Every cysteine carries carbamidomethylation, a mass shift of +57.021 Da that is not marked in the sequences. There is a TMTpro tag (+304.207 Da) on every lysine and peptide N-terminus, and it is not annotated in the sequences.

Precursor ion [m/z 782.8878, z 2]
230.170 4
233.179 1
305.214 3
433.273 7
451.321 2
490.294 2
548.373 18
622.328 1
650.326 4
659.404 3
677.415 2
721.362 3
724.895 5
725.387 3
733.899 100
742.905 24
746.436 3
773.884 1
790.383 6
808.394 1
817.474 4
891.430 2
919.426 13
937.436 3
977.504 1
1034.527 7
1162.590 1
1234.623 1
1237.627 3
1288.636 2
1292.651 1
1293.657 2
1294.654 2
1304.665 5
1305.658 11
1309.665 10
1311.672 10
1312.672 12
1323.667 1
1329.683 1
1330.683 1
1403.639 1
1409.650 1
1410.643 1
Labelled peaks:
305.214 tag ion
433.273 b1
451.321 y1
490.294 b2
548.373 y2
622.328 a3
650.326 b3
659.404 y3-18
677.415 y3
721.362 b4
733.899 prec-98^2
746.436 y4-98
773.884 prec-18^2
790.383 b5-98
817.474 y5-98
919.426 b6-98
977.504 y6-98
1034.527 y7-98
Call: QGCAS(ph)EPK (confidence 0.99)
Modifications: phosphorylation on S5
Chemical formula: C50[13C]14H108N13[15N]4O23PS
Calculated monoisotopic mass: 1563.7613 Da
Matched intensity: 62%
From protein: Transcription factor HIVEP2 (HIVEP2, P31629)
Residues: 1498-1505
Organism: Homo sapiens
Neutral mass: 1563.761 Da

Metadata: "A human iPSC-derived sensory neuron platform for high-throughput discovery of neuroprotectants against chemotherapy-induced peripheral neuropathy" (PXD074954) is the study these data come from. The sample material stems from Homo sapiens. Experimental condition: run type: fraction series; extract: Fe-NTA phosphopeptide enrichment; fraction: 2. The protease used was trypsin. MS instrument: Orbitrap Ascend | fragmentation: HCD.